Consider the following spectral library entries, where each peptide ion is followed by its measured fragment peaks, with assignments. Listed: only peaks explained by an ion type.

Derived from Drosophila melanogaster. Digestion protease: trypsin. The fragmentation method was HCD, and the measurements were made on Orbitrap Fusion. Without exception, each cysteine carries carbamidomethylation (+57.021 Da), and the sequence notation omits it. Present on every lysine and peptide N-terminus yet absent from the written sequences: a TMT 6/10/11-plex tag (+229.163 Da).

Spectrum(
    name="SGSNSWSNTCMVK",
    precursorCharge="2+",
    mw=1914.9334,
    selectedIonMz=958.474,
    mzs=[159.09,230.17,317.20,376.28,461.25,475.34,547.30,575.30,606.38,634.34,644.32,662.33,766.41,820.41,848.41,867.46,917.44,935.44,949.47,949.96,981.50,1049.48,1068.54,1150.54,1282.57,1310.56,1441.60,1540.67],
    intensities=[10,100,15,71,16,22,8,23,9,14,8,35,22,23,21,18,8,16,10,9,17,23,26,9,7,19,18,14],
    ion=["imm W","intact tag","b(1)","y(1)","b(3)","y(2)","a(4)","b(4)","y(3)","a(5)","b(5)-H2O","b(5)","y(4)","a(6)","b(6)","y(5)","b(7)-H2O","b(7)","precursor-H2O++","precursor-NH3++","y(6)","b(8)","y(7)","b(9)","a(10)","b(10)","b(11)","b(12)"]
)
Reliability: 99%

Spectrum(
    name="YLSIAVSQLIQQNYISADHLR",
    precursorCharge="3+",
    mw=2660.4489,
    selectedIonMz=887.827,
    mzs=[110.07,136.08,175.12,201.12,216.10,230.17,242.15,257.12,288.20,393.23,425.26,506.32,575.34,593.35,688.42,698.36,706.43,777.40,777.47,811.44,876.54,945.56,963.57,974.50,1073.62,1088.55,1091.63,1204.72,1216.60,1217.61,1327.64,1344.66,1457.76,1458.75],
    intensities=[26,18,18,6,13,56,5,7,8,12,39,11,7,29,13,29,51,8,100,22,34,13,22,9,11,21,14,9,7,9,12,17,10,12],
    ion=["imm H","imm Y","y(1)","LS internal","SQ internal","intact tag","QL internal","QQ internal","y(2)","b(1)","y(3)","b(2)","b(3)-H2O","b(3)","b(4)-H2O","y(6)","b(4)","y(13)-NH3++","b(5)","y(7)","b(6)","b(7)-H2O","b(7)","y(8)","b(8)-H2O","y(9)","b(8)","b(9)","y(10)","y(10) 13C","y(11)-NH3","y(11)","y(12)","y(12) 13C"]
)
Reliability: 99%

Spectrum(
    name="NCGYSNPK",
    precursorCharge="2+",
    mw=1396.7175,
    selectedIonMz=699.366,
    mzs=[136.08,230.17,316.22,344.21,376.28,381.12,473.33,476.25,504.24,533.27,561.26,570.34,587.37,656.39,674.40,690.36,690.85,696.33,724.33,783.36,793.35,794.34,811.36,837.47,894.49,897.41,907.39,908.38,925.40,1022.45,1037.49,1054.52],
    intensities=[3,86,10,26,16,2,100,15,14,3,20,4,13,2,18,4,18,26,26,8,4,2,24,6,12,16,6,6,58,2,2,12],
    ion=["imm Y","intact tag","a(1)","b(1)","y(1)","CGY internal","y(2)","a(2)","b(2)","a(3)","b(3)","y(3)-NH3","y(3)","y(4)-H2O","y(4)","precursor-H2O++","precursor-NH3++","a(4)","b(4)","a(5)","b(5)-H2O","b(5)-NH3","b(5)","y(5)","y(6)","a(6)","b(6)-H2O","b(6)-NH3","b(6)","b(7)","y(7)-NH3","y(7)"]
)
Reliability: 99%

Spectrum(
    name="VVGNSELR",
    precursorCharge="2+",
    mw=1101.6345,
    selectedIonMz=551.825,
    mzs=[112.09,157.11,158.09,172.07,175.12,199.07,202.08,217.08,230.17,241.09,259.10,271.14,271.18,288.20,301.24,329.24,330.16,331.12,358.17,388.15,400.31,417.25,428.31,485.33,504.28,542.82,571.38,599.37,601.29,618.32,658.32,658.41,668.39,675.34,686.40,757.38,774.41,787.45,797.43,798.42,815.45],
    intensities=[12,4,30,3,100,4,4,7,91,4,3,6,24,83,35,47,3,3,3,5,4,4,27,19,5,3,9,42,7,3,6,15,14,23,40,6,45,30,7,4,52],
    ion=["imm R-NH3","y(1)-H2O","y(1)-NH3","GN internal","y(1)","SE-H2O internal","NS internal","SE internal","intact tag","GNS-H2O internal","GNS internal","VGN internal","y(2)-NH3","y(2)","a(1)","b(1)","SEL internal","NSE internal","VGNS internal","GNSE internal","a(2)","y(3)","b(2)","b(3)","y(4)","precursor-H2O++","a(4)","b(4)","y(5)-NH3","y(5)","y(6)-NH3","a(5)","b(5)-H2O","y(6)","b(5)","y(7)-NH3","y(7)","a(6)","b(6)-H2O","b(6)-NH3","b(6)"]
)
Reliability: 99%

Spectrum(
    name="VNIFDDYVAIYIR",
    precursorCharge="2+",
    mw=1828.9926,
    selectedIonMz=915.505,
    mzs=[120.08,136.08,175.12,230.17,301.24,329.24,348.19,415.29,443.28,451.27,528.37,556.37,703.43,818.46,897.52,933.49,1012.54,1096.55,1127.58,1266.66,1274.64,1501.77],
    intensities=[83,100,57,93,33,37,10,8,35,10,13,14,14,15,69,57,46,27,13,24,27,31],
    ion=["imm F","imm Y","y(1)","intact tag","a(1)","b(1)","AIY internal","a(2)","b(2)","y(3)","a(3)","b(3)","b(4)","b(5)","y(7)","b(6)","y(8)","b(7)","y(9)","b(9)","y(10)","y(12)"]
)
Reliability: 99%

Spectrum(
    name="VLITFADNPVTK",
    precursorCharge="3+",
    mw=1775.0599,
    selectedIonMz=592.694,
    mzs=[120.08,230.17,329.24,376.28,442.32,477.32,555.41,638.44,656.45,673.45],
    intensities=[100,34,21,42,26,86,31,31,46,25],
    ion=["imm F","intact tag","b(1)","y(1)","b(2)","y(2)","b(3)","b(4)-H2O","b(4)","y(4)"]
)
Reliability: 99%